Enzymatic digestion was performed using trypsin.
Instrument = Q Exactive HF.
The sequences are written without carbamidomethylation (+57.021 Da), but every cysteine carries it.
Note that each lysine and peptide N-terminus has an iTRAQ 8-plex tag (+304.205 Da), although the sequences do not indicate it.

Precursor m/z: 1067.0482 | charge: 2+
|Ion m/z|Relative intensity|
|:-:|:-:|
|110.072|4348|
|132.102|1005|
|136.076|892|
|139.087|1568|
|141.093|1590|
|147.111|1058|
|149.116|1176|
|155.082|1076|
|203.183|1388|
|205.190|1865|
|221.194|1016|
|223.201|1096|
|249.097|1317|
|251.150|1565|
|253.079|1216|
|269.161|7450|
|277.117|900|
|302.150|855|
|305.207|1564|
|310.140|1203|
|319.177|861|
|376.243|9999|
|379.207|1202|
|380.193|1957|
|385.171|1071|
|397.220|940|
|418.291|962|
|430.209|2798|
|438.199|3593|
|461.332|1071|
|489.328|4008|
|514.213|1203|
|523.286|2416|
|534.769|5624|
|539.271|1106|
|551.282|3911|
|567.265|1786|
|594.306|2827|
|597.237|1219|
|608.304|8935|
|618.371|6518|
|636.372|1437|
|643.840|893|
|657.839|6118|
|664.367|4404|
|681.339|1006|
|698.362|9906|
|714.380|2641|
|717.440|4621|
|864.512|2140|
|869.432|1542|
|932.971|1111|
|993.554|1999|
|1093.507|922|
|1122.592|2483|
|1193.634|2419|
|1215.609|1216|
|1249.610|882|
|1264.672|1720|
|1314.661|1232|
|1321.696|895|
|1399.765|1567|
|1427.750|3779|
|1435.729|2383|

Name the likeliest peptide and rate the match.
{"AIEVFEEAAGNPGFQHL": "very strong, 99%"}

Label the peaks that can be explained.
132.102 = y1 +L; 269.161 = y2 +H; 397.220 = y3 +Q; 698.362 = y6 +PGF; 869.432 = y8 +GN; 489.328 = b2 +AI; 618.371 = b3 +E; 717.440 = b4 +V; 864.512 = b5 +F; 993.554 = b6 +E; 1122.592 = b7 +E; 1193.634 = b8 +A; 1264.672 = b9 +A; 1321.696 = b10 +G; 1435.729 = b11 +N; 251.150 = y2-H2O; 379.207 = y3-H2O; 380.193 = y3-NH3; 681.339 = y6-NH3; 461.332 = a2; 155.082 = PG internal; 277.117 = FE internal; 302.150 = PGF internal; 430.209 = PGFQ internal; 567.265 = PGFQH internal; 110.072 = imm(H)

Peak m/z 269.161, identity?
m/z 269.161 is labelled y2, which refers to the last 2 residues (HL), charge 1+.

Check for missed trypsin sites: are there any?
None were missed.

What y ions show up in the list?
y1, y2, y3, y6 and y8.